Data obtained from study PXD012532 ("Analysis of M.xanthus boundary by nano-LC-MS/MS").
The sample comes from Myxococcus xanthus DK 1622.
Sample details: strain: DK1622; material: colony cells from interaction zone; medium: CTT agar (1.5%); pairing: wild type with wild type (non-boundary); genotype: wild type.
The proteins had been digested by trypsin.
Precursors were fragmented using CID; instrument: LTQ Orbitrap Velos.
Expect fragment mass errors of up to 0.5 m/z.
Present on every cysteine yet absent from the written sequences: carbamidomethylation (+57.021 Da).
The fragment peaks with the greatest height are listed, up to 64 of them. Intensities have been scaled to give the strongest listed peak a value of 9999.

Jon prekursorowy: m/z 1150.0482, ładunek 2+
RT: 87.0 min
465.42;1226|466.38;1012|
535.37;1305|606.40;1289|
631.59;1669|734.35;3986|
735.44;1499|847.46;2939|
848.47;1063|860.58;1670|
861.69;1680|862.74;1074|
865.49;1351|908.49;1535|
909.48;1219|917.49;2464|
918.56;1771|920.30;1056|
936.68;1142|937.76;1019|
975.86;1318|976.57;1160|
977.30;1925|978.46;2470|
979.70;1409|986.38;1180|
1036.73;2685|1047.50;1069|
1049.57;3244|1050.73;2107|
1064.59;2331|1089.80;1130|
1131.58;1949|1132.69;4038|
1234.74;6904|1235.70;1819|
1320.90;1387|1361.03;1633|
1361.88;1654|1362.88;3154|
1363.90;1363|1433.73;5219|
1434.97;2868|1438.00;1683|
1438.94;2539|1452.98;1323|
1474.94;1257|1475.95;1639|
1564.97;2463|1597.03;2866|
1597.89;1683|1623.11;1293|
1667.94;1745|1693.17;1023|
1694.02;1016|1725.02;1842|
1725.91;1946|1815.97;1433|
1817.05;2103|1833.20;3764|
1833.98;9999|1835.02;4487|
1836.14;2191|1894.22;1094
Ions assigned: 535.37: y5; 606.40: y6; 734.35: y8; 978.46: y10; 1049.57: y11; 1234.74: y13; 1362.88: y14; 1433.73: y15; 1597.03: y16; 1725.02: y17; 865.49: b8; 936.68: b9; 1064.59: b10; 1320.90: b13; 1564.97: b15; 1047.50: b10-NH3; 908.49: a9; 1036.73: a10; 847.46: y9 or b8-H2O; 735.44: y8 M+1; 1050.73: y11 M+1; 1235.70: y13 M+1; 1363.90: y14 M+1; 1597.89: y16 M+1; 1725.91: y17 M+1
Call: LAGGFQQYAQGQAMLGAAEGMAK picked at isotope +1 (0.85)
Mods: none; Elemental formula: C99H156N28O31S2; Precursor neutral mass: 2298.082 Da (M+1 peak); Order taken from the database: L1-Q6, G11-Q12, M14-L15, G16-A17, E19-K23